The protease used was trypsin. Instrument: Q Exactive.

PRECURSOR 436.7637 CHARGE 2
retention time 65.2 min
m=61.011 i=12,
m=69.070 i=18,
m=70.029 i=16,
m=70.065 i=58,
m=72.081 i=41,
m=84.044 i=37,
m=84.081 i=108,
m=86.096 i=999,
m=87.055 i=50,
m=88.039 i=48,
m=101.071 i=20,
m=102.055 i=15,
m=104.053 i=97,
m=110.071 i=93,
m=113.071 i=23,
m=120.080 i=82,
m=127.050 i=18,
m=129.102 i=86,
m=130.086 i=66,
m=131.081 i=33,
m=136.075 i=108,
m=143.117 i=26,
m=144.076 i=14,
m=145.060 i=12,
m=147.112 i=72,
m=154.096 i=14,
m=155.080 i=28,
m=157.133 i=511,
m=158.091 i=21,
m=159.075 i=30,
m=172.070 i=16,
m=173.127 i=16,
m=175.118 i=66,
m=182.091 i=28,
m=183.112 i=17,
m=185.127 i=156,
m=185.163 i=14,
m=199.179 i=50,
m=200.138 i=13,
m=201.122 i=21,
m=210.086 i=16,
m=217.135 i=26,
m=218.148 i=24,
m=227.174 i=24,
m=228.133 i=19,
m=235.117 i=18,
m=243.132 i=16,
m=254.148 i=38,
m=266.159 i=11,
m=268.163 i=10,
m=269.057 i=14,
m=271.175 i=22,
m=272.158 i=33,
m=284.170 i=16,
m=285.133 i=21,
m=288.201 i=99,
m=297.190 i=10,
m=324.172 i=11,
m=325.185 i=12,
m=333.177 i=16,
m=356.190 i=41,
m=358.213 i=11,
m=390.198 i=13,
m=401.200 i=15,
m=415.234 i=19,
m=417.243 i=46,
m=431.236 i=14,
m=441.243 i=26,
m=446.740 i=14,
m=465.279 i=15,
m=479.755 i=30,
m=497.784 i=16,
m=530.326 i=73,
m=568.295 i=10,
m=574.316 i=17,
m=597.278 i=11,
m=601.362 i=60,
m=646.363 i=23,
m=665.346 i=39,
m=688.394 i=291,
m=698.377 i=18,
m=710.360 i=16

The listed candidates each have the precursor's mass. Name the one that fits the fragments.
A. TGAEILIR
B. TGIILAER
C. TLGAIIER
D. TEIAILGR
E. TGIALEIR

Answer E: TGIALEIR. b and y ion matches: 3 for A, 4 for B, 5 for C, 1 for D and 7 for E.

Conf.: almost certain, 99%
Assignments: immonium E-H2O 84.044, immonium L/I 86.096, immonium E 102.055, a(2) 131.081, y(1)-NH3 158.091, b(2) 159.075, y(1) 175.118, b(3)-H2O 254.148, y(2)-NH3 271.175, b(3) 272.158, y(2) 288.201, b(4)-H2O 325.185, y(3) 417.243, y(4) 530.326, y(5) 601.362